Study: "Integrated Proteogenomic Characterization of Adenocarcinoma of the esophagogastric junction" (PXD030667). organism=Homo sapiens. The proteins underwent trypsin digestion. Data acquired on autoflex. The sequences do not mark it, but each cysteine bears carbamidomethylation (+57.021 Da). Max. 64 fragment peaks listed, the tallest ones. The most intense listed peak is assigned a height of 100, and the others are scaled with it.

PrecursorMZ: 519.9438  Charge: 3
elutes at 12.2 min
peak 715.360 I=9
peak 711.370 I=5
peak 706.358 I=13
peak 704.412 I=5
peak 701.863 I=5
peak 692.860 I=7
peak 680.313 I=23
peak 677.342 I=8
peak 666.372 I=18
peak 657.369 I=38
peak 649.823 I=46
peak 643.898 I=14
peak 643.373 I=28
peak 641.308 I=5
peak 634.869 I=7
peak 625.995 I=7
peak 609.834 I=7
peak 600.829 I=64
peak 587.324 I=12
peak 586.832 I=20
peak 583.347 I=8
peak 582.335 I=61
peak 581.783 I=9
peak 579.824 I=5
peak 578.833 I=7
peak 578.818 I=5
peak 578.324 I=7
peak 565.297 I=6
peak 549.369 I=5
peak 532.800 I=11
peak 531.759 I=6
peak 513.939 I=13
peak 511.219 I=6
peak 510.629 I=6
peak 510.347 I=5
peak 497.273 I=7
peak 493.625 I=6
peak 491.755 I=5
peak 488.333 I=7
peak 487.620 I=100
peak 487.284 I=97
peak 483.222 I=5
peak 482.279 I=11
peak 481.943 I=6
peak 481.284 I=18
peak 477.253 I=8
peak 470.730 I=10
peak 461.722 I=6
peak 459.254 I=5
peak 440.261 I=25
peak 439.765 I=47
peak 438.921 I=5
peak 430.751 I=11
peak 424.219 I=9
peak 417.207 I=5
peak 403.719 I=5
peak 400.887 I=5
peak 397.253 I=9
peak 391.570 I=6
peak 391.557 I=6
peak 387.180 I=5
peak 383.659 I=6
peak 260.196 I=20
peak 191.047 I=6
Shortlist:
- RLKS[Phospho]DERPVHIK - very strong
Modified residues: phosphorylation on S4
Molecular formula: C64H113N22O21P
Calculated mass: 1556.8188 Da
Explained intensity: 61%
Cleavages seen: 7 of 11
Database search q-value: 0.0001
Protein: E3 ubiquitin-protein ligase TRIM33 (TRIM33, Q9UPN9)
Protein's organism: Homo sapiens
Assignments:
| m/z | ion |
|---|---|
| 487.620 | precursor-H3PO4^3 M+1 |
| 487.284 | precursor-H3PO4^3 |
| 600.829 | b10-H3PO4^2 |
| 582.335 | b5-H3PO4 |
| 439.765 | y7^2 |
| 649.823 | b10^2 |
| 657.369 | b11-H3PO4^2 |
| 680.313 | b5 |
| 260.196 | y2 |
| 513.939 | precursor-H2O^3 |
| 706.358 | b11^2 |
| 430.751 | y7-H2O^2 |
| 397.253 | y3 |
| 692.860 | y11-NH3^2 |
| 497.273 | y8^2 |
| 565.297 | b4 |
| 531.759 | b8^2 |
| 641.308 | b10-NH3^2 |
| 711.370 | b6-H3PO4 |
| 483.222 | b7^2 |